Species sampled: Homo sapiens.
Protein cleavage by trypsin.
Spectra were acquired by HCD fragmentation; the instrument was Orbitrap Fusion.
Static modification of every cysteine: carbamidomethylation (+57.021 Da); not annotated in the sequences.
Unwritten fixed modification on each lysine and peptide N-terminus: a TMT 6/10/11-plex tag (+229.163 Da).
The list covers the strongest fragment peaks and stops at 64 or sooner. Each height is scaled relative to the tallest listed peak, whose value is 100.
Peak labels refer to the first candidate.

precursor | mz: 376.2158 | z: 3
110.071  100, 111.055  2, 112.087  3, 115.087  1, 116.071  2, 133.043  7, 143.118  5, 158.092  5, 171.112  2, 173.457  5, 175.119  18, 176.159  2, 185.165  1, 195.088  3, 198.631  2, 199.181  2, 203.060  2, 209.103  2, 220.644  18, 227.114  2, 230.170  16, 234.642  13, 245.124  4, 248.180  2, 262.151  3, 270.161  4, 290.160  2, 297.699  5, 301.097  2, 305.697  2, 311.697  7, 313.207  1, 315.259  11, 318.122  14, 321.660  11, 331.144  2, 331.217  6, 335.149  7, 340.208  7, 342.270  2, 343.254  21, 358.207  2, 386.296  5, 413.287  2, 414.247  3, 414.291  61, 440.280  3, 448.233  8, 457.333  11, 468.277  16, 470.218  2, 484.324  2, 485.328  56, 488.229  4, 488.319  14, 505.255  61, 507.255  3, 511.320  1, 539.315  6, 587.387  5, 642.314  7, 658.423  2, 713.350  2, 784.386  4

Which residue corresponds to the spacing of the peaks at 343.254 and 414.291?
The observed gap, 71.037, agrees with the residue mass of alanine (A), 71.037.

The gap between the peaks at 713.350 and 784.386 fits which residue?
A gap of 71.036 fits alanine (A), residue mass 71.037.

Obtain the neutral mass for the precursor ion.
1125.626 Da. Working: subtract the proton mass 1.00728 from the m/z, then multiply by 3.

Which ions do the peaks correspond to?
175.119 y1
335.149 y2
448.233 y3
505.255 y4
642.314 y5
321.660 y5^2
713.350 y6
784.386 y7
343.254 b1
414.291 b2
485.328 b3
311.697 b4^2
340.208 b5^2
158.092 y1-NH3
318.122 y2-NH3
488.229 y4-NH3
315.259 a1
386.296 a2
457.333 a3
143.118 GL-CO internal
171.112 GL internal
195.088 HG internal
209.103 AH internal
331.144 GLC internal
110.071 Imm-H
112.087 Imm-R-NH3
133.043 Imm-C(cam)
230.170 tag ion

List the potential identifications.
IAAHGLCR (prob. 0.99)